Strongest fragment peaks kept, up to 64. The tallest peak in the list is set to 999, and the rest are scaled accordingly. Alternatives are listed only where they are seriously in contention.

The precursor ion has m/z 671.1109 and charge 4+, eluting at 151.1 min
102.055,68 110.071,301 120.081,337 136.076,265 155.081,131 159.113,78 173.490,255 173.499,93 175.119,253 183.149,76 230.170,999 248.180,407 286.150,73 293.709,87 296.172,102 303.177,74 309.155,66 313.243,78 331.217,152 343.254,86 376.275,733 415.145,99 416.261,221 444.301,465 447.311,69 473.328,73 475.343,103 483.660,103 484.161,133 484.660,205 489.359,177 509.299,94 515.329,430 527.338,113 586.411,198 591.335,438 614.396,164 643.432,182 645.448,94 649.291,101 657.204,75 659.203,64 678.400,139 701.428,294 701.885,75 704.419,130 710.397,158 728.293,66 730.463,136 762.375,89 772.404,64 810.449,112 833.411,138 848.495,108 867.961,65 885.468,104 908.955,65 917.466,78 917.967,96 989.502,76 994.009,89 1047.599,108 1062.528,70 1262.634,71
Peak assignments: y(1) +R 175.12, y(2) +Q 303.18, y(3) +L 416.26, y(4) +V 515.33, y(5) +V 614.40, y(6) +S 701.43, y(7) +F 848.50, y(11) 1262.63, y(12)^2 +K[TMT6plex] 810.45, y(13)^2 +D 867.96, y(15)^2 +NE 989.50, b(1) +[TMT6plex]-T 331.22, b(2) +L 444.30, b(3) +M[Oxidation] 591.34, b(4) +L 704.42, b(7) +NED 1062.53, b(8)^2 +K[TMT6plex] 710.40, b(12)^2 917.47, y(2)-NH3 286.15, b(3)-CH4SO 527.34, b(8)-NH3^2 701.89, b(12)-NH3^2 908.96, internal PSDD 415.15, E immonium 102.06, F immonium 120.08, intact tag 230.17, b(12)^2 isotope 917.97
Proposed peptide: [TMT6plex]-TLM[Oxidation]LNEDK[TMT6plex]PSDDFSVVLQR
Certainty: 99%
Could also be: none
Mods: a TMT 6/10/11-plex tag on the N-terminus, oxidation on M3 and a TMT 6/10/11-plex tag on K8
Monoisotopic mass: 2680.4148 Da
Precursor mass error: -0.1 ppm
Intensity explained: 50%
Bonds covered: 14 of 18
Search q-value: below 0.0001
Source protein: Sarcalumenin (SRL, F1RK48)
Position in protein: 372-390
Protein's organism: Sus scrofa
Measured neutral mass: 2680.414 Da

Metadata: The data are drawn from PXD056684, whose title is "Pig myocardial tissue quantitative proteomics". Organism of origin: Sus scrofa domesticus. Digestion protease: trypsin. Note that the data were acquired on Orbitrap Fusion with HCD fragmentation.